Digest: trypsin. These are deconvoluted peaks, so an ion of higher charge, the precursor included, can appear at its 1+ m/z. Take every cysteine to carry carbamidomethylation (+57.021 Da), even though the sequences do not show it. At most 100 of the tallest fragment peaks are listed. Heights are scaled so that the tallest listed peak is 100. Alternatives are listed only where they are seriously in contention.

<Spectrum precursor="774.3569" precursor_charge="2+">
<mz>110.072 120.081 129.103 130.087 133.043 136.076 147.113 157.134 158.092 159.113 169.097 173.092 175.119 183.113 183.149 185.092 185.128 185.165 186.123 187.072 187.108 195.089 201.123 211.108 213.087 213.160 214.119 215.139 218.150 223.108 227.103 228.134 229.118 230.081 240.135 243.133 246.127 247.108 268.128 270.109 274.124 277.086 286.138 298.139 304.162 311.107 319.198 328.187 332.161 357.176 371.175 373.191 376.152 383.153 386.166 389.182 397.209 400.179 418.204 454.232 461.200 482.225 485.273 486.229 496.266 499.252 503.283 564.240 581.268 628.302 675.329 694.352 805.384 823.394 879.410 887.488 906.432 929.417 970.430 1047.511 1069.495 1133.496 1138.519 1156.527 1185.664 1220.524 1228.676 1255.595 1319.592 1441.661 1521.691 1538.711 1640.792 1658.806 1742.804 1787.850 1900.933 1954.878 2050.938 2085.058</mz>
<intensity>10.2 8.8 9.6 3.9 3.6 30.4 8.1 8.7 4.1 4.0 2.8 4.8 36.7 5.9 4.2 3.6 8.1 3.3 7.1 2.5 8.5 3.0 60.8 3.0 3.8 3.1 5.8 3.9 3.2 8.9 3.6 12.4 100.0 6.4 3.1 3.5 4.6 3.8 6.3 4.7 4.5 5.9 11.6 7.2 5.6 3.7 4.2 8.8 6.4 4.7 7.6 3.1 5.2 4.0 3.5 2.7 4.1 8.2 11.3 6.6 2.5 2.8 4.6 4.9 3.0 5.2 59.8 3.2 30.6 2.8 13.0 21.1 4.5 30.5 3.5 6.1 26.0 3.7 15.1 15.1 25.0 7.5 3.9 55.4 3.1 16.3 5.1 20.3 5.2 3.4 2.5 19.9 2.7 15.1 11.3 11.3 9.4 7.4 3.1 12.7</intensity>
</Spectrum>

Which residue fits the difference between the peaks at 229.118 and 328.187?
The gap is 99.069, which matches valine (V), residue mass 99.068.

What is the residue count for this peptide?
Peptide length = 12 residues.

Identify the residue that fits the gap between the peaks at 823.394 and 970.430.
The residue mass of methionine (M) with oxidation is 147.035, which matches the gap of 147.036.

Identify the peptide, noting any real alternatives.
VEVSYM[Oxidation]EIYNER - 0.99

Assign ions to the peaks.
ion	m/z
immonium Y	136.076
y1-NH3	158.092
y1	175.119
a2	201.123
b2-H2O	211.108
b2	229.118
y2	304.162
b3	328.187
b4-H2O	397.209
y3	418.204
y4-NH3	564.240
y4	581.268
y5	694.352
y6-H2O	805.384
y6	823.394
y7-CH4SO	906.432
y7	970.430
y8-CH4SO	1069.495
y8	1133.496
y9-CH4SO	1156.527
y9	1220.524
y10-CH4SO	1255.595
y10	1319.592

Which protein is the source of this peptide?
Kinesin-like protein KIF13A isoform X1 (LOC118282029, A0A9R0DWN1, Spodoptera frugiperda), residues 146 to 157; it is shared, with other genes numbering 2.

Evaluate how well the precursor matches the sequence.
Calculated m/z: 774.3560; error: +1.2 ppm.

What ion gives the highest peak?
The m/z 229.118 peak is b2, meaning the first 2 residues (VE), charge 1+.

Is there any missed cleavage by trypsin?
Zero.